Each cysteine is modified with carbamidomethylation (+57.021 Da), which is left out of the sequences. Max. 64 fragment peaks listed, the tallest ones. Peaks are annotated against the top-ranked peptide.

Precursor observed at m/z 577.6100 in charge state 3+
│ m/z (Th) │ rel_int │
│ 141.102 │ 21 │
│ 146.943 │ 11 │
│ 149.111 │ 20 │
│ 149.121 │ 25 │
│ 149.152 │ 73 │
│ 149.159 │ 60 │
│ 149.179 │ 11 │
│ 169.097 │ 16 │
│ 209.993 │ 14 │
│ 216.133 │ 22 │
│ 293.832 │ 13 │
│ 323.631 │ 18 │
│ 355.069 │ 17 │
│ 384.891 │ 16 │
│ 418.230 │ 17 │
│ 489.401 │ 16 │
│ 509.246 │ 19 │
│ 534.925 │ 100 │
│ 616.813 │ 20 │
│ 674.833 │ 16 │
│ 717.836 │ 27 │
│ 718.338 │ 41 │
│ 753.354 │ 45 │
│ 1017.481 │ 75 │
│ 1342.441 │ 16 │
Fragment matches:
418.230,y4
1017.481,y11
509.246,y11²⁺
616.813,y13²⁺ +SK
717.836,y15²⁺ +SD
753.354,y16²⁺ +A
534.925,y17³⁺ +P
216.133,y2-H2O
718.338,y15²⁺ 13C
Peptide call: GAPASDSKPGSSEAAPSSK, probability 90%
Calculated mass: 1729.8119 Da | Error: -2.1 ppm | Matched intensity: 50% | Cleavages seen: 6 of 18 | Source protein: Brain acid soluble protein 1 (BASP1, P80723) | Protein's organism: Homo sapiens | Neutral mass: 1729.808 Da | Stretches of unproven order: G1-A2, S5-D6, S7-K8, P9-A15, P16-K19

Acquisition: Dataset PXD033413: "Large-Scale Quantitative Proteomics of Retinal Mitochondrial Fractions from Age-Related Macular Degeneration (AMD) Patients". The material is from Homo sapiens. Recorded for this sample: material: retinal pigment epithelium, organelle-enriched fraction; clinical group: no AMD (Minnesota Grading System stage 1). Digestion of the proteins employed trypsin. Instrument | Orbitrap Fusion Lumos.